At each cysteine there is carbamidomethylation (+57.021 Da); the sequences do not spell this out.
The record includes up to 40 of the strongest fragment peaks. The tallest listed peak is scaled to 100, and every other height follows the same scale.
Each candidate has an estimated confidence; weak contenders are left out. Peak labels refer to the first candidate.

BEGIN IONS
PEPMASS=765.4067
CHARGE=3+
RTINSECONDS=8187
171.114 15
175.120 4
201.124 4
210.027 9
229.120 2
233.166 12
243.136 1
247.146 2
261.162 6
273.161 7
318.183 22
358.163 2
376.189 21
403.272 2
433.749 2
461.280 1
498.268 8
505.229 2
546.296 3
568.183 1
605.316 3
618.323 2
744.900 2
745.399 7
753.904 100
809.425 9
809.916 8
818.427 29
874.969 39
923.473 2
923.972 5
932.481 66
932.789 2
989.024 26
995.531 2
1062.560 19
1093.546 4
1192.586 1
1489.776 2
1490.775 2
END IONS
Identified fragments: y13++ 753.904, y16++ 932.481, y15++ 874.969, y14++ 818.427, y17++ 989.024, b3+ 318.183, int. FLD 376.189, y18++ 1062.560, b2+ 171.114, int. FL-CO 233.166, y14-H2O++ 809.425, y8++ 498.268, y14-NH3++ 809.916, int. FL 261.162, y16-NH3++ 923.972, y1+ 175.120, int. TV 201.124, y10++ 605.316, b5+ 546.296, y7++ 433.749, y8+ 995.531, int. DLE 358.163, y13-H2O++ 744.900, int. LD 229.120, y13-NH3+ 13C 1490.775, y16-H2O++ 923.473, int. VF 247.146, y13-NH3+ 1489.776, int. LE 243.136
What it could be:
1) AVFLDLEPTVVDEIRTGTYR | almost certain
Chemical formula: C103H164N26O33
Mass error: +1.2 ppm
Intensity explained: 92%
Bond coverage: 10 of 19
Order not fixed by the main ion series: A1-V2, P8-V10, V11-D12, I14-Y19

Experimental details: Species in the dataset: Leishmania tarentolae and Trypanosoma cruzi strain CL Brener. The study determines the cryo-EM structure of the 43S pre-initiation complex from Trypanosoma cruzi and compares features with mammals. Mass spectrometry identified the protein composition of purified initiation complexes, including a kinetoplastid-specific DDX60-like helicase. Digestion protease: trypsin. Note that the instrument was Q Exactive.